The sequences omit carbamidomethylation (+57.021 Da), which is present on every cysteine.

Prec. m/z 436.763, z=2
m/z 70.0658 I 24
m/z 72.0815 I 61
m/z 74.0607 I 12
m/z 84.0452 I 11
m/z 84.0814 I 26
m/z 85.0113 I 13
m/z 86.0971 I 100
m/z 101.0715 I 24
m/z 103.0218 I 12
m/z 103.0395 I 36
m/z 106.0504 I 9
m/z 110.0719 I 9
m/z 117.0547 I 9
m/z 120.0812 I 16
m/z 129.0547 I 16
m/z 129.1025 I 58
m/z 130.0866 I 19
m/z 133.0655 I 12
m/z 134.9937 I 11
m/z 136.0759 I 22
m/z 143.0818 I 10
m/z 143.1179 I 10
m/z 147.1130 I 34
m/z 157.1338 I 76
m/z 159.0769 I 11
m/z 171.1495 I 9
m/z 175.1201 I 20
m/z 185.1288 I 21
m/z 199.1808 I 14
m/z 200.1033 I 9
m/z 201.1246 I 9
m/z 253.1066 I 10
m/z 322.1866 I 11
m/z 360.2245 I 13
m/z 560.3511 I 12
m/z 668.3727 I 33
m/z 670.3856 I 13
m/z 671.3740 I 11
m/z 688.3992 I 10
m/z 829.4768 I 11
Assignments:
147.1130,y(1) +K
360.2245,y(3) +NV
688.3992,y(6) +QSI
185.1288,b(2) +AL
129.1025,y(1)-H2O
130.0866,y(1)-NH3
670.3856,y(6)-H2O
671.3740,y(6)-NH3
157.1338,a(2)
201.1246,internal SI
72.0815,immonium V
84.0452,immonium Q-NH3
84.0814,immonium K-NH3
86.0971,immonium L/I
101.0715,immonium Q
Plausible peptides:
1) ALQSINVK, 0.95
Mods: none
Monoisotopic mass: 871.5127 Da
Backbone bonds with an ion: 3 of 7
Protein: mRNA-capping enzyme subunit beta (CET1, O13297)
Location: 257-264
Neutral mass: 871.511 Da

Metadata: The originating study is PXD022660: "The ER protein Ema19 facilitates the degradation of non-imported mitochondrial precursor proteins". The study covers Chlamydomonas reinhardtii and Saccharomyces cerevisiae. Sample details: material: cell lysate; medium: full medium with 2% glucose; extract: GFP-Trap co-immunoprecipitation, on-bead tryptic digest. Digestion protease: trypsin. The instrument used was Q Exactive HF. Fragment m/z values are singly charged equivalents where a charge could be assigned, and as recorded otherwise.